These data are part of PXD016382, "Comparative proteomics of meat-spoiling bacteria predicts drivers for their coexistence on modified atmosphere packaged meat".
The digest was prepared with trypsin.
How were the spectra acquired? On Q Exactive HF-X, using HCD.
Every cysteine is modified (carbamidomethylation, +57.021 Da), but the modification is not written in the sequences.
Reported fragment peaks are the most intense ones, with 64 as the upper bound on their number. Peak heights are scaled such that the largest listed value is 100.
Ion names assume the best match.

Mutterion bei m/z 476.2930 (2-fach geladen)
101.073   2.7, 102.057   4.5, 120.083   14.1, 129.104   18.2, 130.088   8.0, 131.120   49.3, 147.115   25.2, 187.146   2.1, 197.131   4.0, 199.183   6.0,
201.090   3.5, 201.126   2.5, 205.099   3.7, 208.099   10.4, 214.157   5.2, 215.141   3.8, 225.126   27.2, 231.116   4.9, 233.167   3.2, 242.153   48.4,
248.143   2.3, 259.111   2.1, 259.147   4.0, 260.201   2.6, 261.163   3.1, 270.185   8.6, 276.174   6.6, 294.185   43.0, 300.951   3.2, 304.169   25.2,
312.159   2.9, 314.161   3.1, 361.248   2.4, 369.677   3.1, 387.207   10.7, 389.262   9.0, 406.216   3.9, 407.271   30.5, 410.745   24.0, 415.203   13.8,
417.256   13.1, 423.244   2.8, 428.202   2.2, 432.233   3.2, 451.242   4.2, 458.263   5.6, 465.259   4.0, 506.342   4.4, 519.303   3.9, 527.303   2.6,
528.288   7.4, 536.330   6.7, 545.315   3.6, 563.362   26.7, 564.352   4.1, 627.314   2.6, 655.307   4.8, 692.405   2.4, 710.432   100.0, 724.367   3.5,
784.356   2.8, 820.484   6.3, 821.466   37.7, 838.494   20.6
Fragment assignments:
147.115 y1+ +K
294.185 y2+ +F
407.271 y3+ +L
506.342 y4+ +V
563.362 y5+ +G
710.432 y6+ +F
838.494 y7+ +Q
242.153 b2+ +IQ
545.315 b5+ +FGV
129.104 y1-H2O+
130.088 y1-NH3+
276.174 y2-H2O+
389.262 y3-H2O+
821.466 y7-NH3+
225.126 b2-NH3+
527.303 b5-H2O+
528.288 b5-NH3+
214.157 a2+
205.099 internal-FG
233.167 internal-LF-CO
261.163 internal-LF
270.185 internal-GVL
304.169 internal-FGV
417.256 internal-FGVL
432.233 internal-QFGV
101.073 imm. Q
120.083 imm. F
Candidate: IQFGVLFK
ID confidence: confident, 99%
Mods: none; Precursor error: +13.1 ppm; Bonds covered: 7 of 7; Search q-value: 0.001; Order not shown by the fragments: none